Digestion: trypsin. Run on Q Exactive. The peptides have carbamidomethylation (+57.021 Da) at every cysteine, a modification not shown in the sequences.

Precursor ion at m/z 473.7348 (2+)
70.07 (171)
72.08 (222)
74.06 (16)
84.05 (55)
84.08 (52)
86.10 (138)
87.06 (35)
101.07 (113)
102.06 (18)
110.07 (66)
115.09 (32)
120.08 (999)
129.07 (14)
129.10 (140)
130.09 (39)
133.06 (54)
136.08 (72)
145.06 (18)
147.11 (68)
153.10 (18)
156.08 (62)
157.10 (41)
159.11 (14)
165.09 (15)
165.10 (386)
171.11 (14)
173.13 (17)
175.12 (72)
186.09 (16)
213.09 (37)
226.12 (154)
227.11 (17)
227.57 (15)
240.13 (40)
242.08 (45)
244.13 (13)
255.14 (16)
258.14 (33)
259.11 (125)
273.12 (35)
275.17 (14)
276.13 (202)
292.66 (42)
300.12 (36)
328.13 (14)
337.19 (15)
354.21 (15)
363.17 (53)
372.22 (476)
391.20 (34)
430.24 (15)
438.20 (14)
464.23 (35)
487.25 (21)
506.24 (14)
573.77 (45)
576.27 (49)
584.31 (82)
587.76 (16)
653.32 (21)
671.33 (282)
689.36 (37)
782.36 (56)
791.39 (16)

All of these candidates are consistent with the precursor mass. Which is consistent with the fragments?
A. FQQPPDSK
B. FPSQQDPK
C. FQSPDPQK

C
Matched b and y fragment ions: 3 for A, 3 for B and 10 for C.

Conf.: 0.99
Fragment assignments: 70.07 [immonium P], 84.05 [immonium Q-17], 84.08 [immonium K-17], 101.07 [immonium Q], 120.08 [immonium F], 129.10 [y1-18], 130.09 [y1-17], 147.11 [y1], 213.09 [internal-PD], 226.12 [internal-PQ], 244.13 [y4^2], 258.14 [y2-17], 259.11 [b2-17], 275.17 [y2], 276.13 [b2], 292.66 [y5^2], 300.12 [internal-SPD], 354.21 [y3-18], 363.17 [b3], 372.22 [y3], 391.20 [y7-18^2], 438.20 [internal-PDPQ], 487.25 [y4], 584.31 [y5], 653.32 [y6-18], 671.33 [y6]